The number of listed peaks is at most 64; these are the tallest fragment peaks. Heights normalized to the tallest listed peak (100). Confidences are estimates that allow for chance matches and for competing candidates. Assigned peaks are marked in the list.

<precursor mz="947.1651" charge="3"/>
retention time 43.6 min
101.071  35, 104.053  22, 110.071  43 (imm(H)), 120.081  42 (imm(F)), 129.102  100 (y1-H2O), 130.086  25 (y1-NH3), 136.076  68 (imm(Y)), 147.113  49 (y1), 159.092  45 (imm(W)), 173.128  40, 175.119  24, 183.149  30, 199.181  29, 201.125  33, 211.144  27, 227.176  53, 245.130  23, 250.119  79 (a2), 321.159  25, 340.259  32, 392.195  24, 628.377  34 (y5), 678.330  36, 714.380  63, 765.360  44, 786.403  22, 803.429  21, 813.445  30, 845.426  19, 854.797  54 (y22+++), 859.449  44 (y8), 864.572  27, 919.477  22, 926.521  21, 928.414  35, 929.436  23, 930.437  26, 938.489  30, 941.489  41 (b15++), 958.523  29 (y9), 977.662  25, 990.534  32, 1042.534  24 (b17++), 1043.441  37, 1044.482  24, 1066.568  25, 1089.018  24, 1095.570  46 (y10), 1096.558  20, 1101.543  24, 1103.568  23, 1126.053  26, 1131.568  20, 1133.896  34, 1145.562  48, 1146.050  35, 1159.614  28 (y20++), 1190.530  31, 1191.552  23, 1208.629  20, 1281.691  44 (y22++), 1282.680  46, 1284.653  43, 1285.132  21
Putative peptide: NYPFLEDHNIKFLIHVCGAPVWVK, probability 90%
Formula: C136H199N33O32S | Theoretical neutral mass: 2838.4680 Da | Precursor mass error: +1.9 ppm | Bond coverage: 8 of 23 | Protein: Alpha-glucan phosphorylase (Amuc_0235, B2UMC9) | Position in protein: 92-115 | Neutral mass: 2838.473 Da | Order not shown by the fragments: N1-Y2, P3-F4, L5-I14, G18-A19, P20-V23

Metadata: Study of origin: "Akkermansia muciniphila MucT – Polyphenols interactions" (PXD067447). Taxon: Akkermansia muciniphila ATCC BAA-835. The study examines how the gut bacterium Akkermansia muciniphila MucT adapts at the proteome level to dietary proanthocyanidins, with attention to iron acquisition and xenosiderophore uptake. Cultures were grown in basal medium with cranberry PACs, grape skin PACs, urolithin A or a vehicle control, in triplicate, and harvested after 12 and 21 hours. Peptides were generated by digestion with trypsin. The measurements used Orbitrap Exploris 480 as the mass spectrometer and HCD for fragmentation.